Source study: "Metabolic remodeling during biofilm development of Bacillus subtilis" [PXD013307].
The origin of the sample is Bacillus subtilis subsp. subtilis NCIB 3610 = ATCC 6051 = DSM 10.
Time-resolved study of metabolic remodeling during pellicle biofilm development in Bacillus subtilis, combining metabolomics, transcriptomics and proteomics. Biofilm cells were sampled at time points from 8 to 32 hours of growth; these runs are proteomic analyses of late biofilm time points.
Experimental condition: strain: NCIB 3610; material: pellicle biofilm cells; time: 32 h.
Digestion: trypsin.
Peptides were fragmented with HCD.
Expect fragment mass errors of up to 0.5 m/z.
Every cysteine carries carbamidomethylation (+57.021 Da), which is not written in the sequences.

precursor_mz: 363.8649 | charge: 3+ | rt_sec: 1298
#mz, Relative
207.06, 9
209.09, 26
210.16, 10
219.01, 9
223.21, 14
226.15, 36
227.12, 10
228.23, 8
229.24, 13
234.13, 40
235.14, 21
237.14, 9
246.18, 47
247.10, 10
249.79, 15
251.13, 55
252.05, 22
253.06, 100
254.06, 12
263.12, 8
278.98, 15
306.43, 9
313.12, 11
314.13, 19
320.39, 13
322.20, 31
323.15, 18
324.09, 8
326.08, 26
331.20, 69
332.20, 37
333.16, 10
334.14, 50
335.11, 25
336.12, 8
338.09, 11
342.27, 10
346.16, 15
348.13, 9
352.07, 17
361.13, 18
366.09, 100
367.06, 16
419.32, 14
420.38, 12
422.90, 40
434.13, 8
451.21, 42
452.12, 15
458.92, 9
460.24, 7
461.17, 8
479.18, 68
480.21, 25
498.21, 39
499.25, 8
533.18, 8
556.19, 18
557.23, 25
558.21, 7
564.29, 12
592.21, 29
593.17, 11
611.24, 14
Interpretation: HGGGGIIHDVK (0.99)
PTMs: none | Chemical formula: C47H76N16O14 | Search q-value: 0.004 | Protein: DNA-directed RNA polymerase subunit beta (rpoB, P37870) | Taxon: Bacillus subtilis | Residues the ladder does not order: H1-G5, V10-K11
Fragment assignments:
* 366.09 = b5
* 479.18 = b6
* 246.18 = y2
* 422.90 = b9++
* 498.21 = y4
* 592.21 = b7
* 361.13 = y3
* 367.06 = b5 isotope
* 611.24 = y5
* 593.17 = b7 isotope
* 499.25 = y4 isotope
* 461.17 = b6-H2O